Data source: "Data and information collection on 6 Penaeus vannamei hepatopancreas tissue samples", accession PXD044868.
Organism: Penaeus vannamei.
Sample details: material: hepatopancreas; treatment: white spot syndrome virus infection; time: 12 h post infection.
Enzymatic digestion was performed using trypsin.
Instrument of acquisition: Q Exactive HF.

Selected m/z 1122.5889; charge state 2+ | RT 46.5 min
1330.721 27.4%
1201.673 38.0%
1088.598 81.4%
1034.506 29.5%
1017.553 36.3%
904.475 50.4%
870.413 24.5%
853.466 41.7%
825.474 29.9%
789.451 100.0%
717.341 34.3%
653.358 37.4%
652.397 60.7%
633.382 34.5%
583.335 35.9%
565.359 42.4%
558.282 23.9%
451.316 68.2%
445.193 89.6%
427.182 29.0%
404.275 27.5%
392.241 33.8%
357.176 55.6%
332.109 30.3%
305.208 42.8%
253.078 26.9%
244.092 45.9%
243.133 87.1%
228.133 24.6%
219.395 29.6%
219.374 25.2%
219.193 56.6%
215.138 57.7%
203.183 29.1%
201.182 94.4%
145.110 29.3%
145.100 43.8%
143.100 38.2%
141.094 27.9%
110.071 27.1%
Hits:
- LESDINELEIALDHSNK(itraq8) (confident, 99%)
Formula: C89[13C]7H158N25[15N]O35; Calculated monoisotopic mass: 2243.1588 Da; Error: +2.0 ppm; Cleavages seen: 12 of 16; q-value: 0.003
Explained peaks: 789.451 y4; 445.193 b4; 243.133 b2; 1088.598 y7; 451.316 y1; 652.397 y3; 215.138 a2; 357.176 int. INE; 904.475 y5; 244.092 int. NE; 565.359 y2; 1201.673 y8; 1017.553 y6; 332.109 int. ESD; 427.182 b4-H2O; 1330.721 y9; 110.071 immonium H; 228.133 int. IN; 558.282 b5